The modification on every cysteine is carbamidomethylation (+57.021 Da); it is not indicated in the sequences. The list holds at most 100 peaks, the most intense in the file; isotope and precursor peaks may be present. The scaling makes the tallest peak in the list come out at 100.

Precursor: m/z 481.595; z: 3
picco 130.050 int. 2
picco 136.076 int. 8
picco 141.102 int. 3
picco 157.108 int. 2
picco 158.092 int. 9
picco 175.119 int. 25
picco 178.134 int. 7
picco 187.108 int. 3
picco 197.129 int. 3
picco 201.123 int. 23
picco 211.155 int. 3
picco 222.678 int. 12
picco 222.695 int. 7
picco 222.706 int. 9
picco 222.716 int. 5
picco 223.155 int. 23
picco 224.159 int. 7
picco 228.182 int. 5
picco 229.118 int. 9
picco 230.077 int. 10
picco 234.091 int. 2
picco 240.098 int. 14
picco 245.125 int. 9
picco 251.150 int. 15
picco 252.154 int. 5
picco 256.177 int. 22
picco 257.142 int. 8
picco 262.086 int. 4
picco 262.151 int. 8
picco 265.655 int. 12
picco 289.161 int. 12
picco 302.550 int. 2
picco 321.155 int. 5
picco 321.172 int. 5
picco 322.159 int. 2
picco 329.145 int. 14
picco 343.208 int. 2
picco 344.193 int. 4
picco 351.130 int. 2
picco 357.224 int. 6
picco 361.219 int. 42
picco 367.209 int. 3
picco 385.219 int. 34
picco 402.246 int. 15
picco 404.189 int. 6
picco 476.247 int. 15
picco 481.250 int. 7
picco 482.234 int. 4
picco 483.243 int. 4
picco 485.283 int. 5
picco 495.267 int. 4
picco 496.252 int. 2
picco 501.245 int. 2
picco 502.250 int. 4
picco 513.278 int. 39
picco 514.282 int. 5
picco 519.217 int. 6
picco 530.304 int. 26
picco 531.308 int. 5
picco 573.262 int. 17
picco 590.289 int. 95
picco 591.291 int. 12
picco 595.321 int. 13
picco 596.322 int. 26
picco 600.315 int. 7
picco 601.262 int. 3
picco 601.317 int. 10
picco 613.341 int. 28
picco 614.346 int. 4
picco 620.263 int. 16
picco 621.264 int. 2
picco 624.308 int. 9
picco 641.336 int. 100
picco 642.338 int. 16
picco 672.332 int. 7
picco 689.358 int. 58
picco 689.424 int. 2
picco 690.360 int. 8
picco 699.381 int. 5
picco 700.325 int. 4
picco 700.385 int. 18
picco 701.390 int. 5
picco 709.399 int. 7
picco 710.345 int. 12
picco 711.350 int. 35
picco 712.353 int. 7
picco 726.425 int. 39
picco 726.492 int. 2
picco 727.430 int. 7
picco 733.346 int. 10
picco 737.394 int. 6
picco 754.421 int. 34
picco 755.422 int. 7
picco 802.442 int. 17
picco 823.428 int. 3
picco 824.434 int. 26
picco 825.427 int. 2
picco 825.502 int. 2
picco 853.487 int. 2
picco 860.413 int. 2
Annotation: 175.119: y1 +R, 262.151: y2 +S, 361.219: y3 +V, 476.247: y4 +D, 590.289: y5 +N, 689.358: y6 +V, 802.442: y7 +L, 256.177: b2 +RV, 385.219: b3 +E, 513.278: b4 +Q, 257.142: b4^2, 641.336: b5 +Q, 321.172: b5^2, 754.421: b6 +L, 853.487: b7 +V, 157.108: y1-H2O, 158.092: y1-NH3, 245.125: y2-NH3, 343.208: y3-H2O, 344.193: y3-NH3, 573.262: y5-NH3, 672.332: y6-NH3, 367.209: b3-H2O, 495.267: b4-H2O, 496.252: b4-NH3, 624.308: b5-NH3, 737.394: b6-NH3, 228.182: a2, 357.224: a3, 485.283: a4, 613.341: a5, 726.425: a6, 187.108: int(VS), 201.123: int(VE-CO), 229.118: int(VE), 230.077: int(ND), 329.145: int(VND), 514.282: b4 M+1, 591.291: y5 M+1, 614.346: a5 M+1, 642.338: b5 M+1, 690.360: y6 M+1, 727.430: a6 M+1, 755.422: b6 M+1
Peptide call: RVEQQLVNDVSR
P(correct): 99%
Formula: C59H103N21O21
Backbone bonds with an ion: 10 of 11
Taxon: Cajanus cajan
Observed mass: 1441.763 Da
Order taken from the database: R1-V2

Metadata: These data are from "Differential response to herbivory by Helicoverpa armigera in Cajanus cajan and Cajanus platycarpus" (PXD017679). Source organism: Cajanus cajan. The sample: material: leaf. Enzyme used for proteolysis: trypsin. The measurements were made on Q Exactive HF.